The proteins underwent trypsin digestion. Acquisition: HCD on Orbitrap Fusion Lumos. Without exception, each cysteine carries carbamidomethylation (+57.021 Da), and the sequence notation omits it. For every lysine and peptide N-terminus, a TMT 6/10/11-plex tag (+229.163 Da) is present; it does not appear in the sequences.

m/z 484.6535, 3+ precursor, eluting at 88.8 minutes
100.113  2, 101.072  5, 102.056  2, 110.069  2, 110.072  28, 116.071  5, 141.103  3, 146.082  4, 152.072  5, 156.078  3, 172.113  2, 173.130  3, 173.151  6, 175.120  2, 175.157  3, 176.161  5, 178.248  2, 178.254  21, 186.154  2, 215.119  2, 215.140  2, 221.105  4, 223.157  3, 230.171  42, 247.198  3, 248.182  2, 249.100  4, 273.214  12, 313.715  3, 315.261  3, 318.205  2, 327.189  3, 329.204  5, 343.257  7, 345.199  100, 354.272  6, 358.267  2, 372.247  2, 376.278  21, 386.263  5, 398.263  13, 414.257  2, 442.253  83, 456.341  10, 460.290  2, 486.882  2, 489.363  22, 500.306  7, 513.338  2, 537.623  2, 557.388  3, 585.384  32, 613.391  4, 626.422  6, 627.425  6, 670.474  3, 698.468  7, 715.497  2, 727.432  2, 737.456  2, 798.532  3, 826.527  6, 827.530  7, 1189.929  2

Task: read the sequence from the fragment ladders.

The precursor's neutral mass is 1450.939 Da, given m/z 484.6535 and charge 3+.

Start at 19.018 (water plus a proton) and follow the y series from the C-terminus:
y1 376.278: +357.260 = K(+229.16)
y2 489.363: +113.085 = L/I
y3 626.422: +137.059 = H
Delta mass, final y ion to intact peptide (MH+): 825.52 = residues left unassigned

Starting from a proton (1.007), the b series reads from the N-terminus:
b1 343.257: +342.250 = L/I with the terminal +229.16
b2 456.341: +113.084 = L/I
b3 585.384: +129.043 = E
b4 698.468: +113.084 = L/I
b5 826.527: +128.059 = Q
Delta (MH+ - H2O - last b): 607.41 = residues left unassigned

The peptide LLEIQHLK is the match, with a theoretical mass of 1450.928 Da. The ladders do not distinguish L from I.

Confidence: 0.99
Labelled peaks:
- y1, 376.28
- y2, 489.36
- y3, 626.42
- y3++, 313.72
- b1, 343.26
- b2, 456.34
- b3, 585.38
- b4, 698.47
- b5, 826.53
- y1-H2O, 358.27
- y4-NH3, 737.46
- a1, 315.26
- a3, 557.39
- a4, 670.47
- a5, 798.53
- immonium Q, 101.07
- immonium E, 102.06
- immonium H, 110.07
- intact tag, 230.17